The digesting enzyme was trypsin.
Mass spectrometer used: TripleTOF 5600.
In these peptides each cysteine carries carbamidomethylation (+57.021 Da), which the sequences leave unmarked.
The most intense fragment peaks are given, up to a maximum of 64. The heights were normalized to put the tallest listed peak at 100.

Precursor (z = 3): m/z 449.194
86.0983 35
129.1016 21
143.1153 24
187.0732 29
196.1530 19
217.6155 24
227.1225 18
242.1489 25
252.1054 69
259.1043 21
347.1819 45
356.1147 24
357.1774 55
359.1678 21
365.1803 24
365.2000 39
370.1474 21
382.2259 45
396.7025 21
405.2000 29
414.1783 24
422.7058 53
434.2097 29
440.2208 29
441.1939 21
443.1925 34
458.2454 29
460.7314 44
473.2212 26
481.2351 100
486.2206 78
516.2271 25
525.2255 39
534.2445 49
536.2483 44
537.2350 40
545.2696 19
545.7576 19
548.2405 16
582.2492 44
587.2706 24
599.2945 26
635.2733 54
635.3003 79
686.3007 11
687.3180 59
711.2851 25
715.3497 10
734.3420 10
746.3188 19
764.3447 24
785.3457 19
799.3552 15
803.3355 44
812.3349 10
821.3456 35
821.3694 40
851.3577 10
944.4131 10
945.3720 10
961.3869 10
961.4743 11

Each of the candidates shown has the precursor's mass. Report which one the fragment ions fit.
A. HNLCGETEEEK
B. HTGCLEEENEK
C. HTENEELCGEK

A. Matches among the b and y ions: 11 for A, 1 for B and 0 for C.

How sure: firm, 99%
Peak assignments:
- L/I immonium, 86.0983
- y_1-H2O, 129.1016
- b_2, 252.1054
- b_3-H2O, 347.1819
- b_3, 365.2000
- y_3, 405.2000
- p-H2O(3+), 443.1925
- y_4-H2O, 516.2271
- b_4, 525.2255
- y_4, 534.2445
- b_5, 582.2492
- y_5, 635.3003
- b_6, 711.2851
- y_6-H2O, 746.3188
- y_6, 764.3447
- y_7-H2O, 803.3355
- b_7, 812.3349
- y_7, 821.3456